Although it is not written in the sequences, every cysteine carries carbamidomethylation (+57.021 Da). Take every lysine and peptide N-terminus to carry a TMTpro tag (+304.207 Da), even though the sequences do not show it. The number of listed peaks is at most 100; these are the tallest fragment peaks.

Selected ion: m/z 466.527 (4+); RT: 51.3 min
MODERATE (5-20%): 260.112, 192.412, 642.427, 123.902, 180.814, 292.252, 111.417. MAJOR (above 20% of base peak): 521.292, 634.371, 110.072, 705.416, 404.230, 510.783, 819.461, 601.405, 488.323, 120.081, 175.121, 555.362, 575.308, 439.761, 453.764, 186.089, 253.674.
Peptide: IHHDVNELLSLLR
Match probability: 0.99
Modifications: only the fixed ones; Calculated mass: 1862.0699 Da; Matched intensity: 45%; Bonds covered: 8 of 12; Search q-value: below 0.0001; From protein: Gamma-tubulin complex component 2 (Tubgcp2, Q921G8); Protein positions: 6-18; Taxon: Mus musculus; Measured neutral mass: 1862.079 Da; Residues the ladder does not order: I1-H2, H3-D4, S10-L12
Peak labels: 175.121 y1; 488.323 y4; 601.405 y5; 555.362 b2; 404.230 b4++; 453.764 b5++; 510.783 b6++; 575.308 b7++; 110.072 H immonium

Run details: Sampled organism(s): Mus musculus. The sample: material: medial prefrontal cortex. Digestion enzyme: trypsin. Spectra were acquired on Orbitrap Fusion Lumos.